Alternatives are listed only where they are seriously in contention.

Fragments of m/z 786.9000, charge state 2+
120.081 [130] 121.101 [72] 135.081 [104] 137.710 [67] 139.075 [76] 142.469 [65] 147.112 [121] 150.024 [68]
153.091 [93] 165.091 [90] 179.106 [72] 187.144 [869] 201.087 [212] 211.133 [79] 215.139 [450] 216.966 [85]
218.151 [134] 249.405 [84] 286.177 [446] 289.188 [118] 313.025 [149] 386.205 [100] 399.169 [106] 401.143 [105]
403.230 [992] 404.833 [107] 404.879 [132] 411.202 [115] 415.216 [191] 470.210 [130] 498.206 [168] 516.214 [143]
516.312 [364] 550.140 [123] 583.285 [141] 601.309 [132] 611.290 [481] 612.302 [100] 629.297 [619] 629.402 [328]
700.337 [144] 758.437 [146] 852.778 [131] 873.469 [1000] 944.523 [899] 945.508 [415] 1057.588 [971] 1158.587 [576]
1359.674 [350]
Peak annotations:
mz,ion
147.112,y1 +K
218.151,y2 +A
289.188,y3 +A
403.230,y4 +N
516.312,y5 +I
629.402,y6 +L
758.437,y7 +E
873.469,y8 +D
1057.588,y10 +LA
516.214,b4
629.297,b5 +L
700.337,b6 +A
386.205,y4-NH3
498.206,b4-H2O
611.290,b5-H2O
201.087,int(AE)
Sequence: [+42.0106]-IAEC[+57.0215]LADELINAAK (firm)
Modifications: acetylation on the N-terminus and carbamidomethylation on C4; Molecular formula: C67H113N17O24S; Calculated monoisotopic mass: 1571.7865 Da; Error: -0.7 ppm; Explained intensity: 47%; Bond coverage: 10 of 13; Protein match: Small ribosomal subunit protein uS7 (RPS5, P46782); Neutral mass: 1571.785 Da; Order not fixed by the main ion series: I1-C4

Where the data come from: The material is from Homo sapiens. Fragmentation was carried out by HCD.